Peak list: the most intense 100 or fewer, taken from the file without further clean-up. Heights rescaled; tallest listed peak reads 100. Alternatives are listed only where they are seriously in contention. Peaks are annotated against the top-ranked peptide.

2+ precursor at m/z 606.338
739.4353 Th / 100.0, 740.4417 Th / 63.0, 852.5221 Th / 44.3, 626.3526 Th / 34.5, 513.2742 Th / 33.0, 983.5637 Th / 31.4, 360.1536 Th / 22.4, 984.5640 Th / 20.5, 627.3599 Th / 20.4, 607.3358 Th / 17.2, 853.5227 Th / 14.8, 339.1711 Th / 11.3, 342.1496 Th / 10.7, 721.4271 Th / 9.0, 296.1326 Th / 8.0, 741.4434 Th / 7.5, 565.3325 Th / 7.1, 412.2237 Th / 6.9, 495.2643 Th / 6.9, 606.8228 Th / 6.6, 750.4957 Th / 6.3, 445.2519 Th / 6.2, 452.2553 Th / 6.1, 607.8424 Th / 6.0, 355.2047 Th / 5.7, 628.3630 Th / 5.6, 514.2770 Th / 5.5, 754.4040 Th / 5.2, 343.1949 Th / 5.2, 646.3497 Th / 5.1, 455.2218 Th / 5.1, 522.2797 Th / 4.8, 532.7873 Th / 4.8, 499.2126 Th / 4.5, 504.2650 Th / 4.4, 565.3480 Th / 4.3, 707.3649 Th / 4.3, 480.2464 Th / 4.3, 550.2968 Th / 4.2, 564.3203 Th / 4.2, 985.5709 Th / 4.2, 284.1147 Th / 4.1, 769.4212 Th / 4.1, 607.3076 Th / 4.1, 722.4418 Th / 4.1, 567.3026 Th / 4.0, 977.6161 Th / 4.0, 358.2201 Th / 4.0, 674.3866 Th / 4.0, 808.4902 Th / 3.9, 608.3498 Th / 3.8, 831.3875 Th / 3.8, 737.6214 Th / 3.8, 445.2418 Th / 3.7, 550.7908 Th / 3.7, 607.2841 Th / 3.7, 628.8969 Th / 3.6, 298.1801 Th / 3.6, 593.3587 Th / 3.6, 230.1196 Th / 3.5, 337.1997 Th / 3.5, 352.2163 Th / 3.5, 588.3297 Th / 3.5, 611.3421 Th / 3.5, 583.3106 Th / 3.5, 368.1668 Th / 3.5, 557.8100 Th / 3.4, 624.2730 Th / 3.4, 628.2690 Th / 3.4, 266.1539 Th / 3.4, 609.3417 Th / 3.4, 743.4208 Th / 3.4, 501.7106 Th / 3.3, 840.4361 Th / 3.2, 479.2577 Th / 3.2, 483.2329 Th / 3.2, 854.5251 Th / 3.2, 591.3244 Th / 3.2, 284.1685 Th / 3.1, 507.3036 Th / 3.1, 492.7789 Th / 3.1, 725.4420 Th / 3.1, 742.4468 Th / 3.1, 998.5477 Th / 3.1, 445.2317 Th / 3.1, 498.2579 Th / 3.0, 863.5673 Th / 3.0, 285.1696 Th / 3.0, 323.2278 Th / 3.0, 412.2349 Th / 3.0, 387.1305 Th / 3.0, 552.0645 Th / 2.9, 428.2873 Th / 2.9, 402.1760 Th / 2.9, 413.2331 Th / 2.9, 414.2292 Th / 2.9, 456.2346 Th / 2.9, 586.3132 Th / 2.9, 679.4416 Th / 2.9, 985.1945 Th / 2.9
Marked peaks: 284.1685: y(2); 342.1496: b(3)-H2O; 343.1949: internal ITGA; 355.2047: y(3); 360.1536: b(3); 412.2237: y(4); 455.2218: b(4)-H2O; 495.2643: y(5)-H2O; 513.2742: y(5); 514.2770: y(5) 13C; 586.3132: b(5); 626.3526: y(6); 627.3599: y(6) 13C; 628.3630: y(6) 13C2; 721.4271: y(7)-H2O; 739.4353: y(7); 740.4417: y(7) 13C; 741.4434: y(7) 13C2; 742.4468: y(7) 13C3; 852.5221: y(8); 853.5227: y(8) 13C; 854.5251: y(8) 13C2; 983.5637: y(9); 984.5640: y(9) 13C; 985.5709: y(9) 13C2
Interpretation: EVMILITGAHK
Confidence in the match: confident, 99%
Modified residues: none
Elemental formula: C54H94N14O15S
Share of listed intensity explained: 60%
Bond coverage: 8 of 10
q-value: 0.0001
Residues whose order the peaks leave open: E1-V2, H10-K11

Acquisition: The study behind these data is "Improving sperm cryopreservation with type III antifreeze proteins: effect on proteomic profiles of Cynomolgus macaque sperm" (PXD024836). Protein digestion was performed with trypsin. Tandem mass spectra were obtained on timsTOF Pro.